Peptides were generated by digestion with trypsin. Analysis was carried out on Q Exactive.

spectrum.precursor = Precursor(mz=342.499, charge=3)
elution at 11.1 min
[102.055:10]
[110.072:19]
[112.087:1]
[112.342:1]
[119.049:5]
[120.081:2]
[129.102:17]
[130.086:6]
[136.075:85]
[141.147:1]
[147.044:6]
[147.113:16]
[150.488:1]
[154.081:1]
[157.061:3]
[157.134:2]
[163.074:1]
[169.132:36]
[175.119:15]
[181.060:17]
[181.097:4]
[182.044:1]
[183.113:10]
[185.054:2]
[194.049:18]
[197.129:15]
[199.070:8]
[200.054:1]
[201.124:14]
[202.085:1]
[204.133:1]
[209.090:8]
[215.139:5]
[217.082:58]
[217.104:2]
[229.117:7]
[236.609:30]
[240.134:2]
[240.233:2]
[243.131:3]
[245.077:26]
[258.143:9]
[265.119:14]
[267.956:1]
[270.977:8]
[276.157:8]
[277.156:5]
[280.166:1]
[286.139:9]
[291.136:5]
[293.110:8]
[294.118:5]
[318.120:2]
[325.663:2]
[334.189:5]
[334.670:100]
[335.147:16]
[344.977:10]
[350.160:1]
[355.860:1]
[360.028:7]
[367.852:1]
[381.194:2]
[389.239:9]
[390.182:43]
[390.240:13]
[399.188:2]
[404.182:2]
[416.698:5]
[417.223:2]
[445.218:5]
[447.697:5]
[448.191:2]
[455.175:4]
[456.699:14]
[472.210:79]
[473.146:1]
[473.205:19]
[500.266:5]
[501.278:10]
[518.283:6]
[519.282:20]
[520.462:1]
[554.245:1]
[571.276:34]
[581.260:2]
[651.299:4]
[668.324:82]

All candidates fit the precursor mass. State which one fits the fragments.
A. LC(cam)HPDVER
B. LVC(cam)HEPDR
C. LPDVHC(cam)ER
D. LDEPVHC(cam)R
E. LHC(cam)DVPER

D

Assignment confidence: almost certain
Peak identities:
- immonium E, 102.055
- immonium H, 110.072
- immonium R-NH3, 112.087
- PV-CO internal, 169.132
- y1, 175.119
- PV internal, 197.129
- a2, 201.124
- DE-CO internal, 217.082
- b2, 229.117
- y3^2, 236.609
- DE internal, 245.077
- y4^2, 286.139
- y2-NH3, 318.120
- PVH internal, 334.189
- y5^2, 334.670
- y2, 335.147
- y6-H2O^2, 390.182
- y6^2, 399.188
- y7-H2O^2, 447.697
- y7-NH3^2, 448.191
- y3-NH3, 455.175
- y7^2, 456.699
- y3, 472.210
- y4-NH3, 554.245
- y4, 571.276
- y5-NH3, 651.299
- y5, 668.324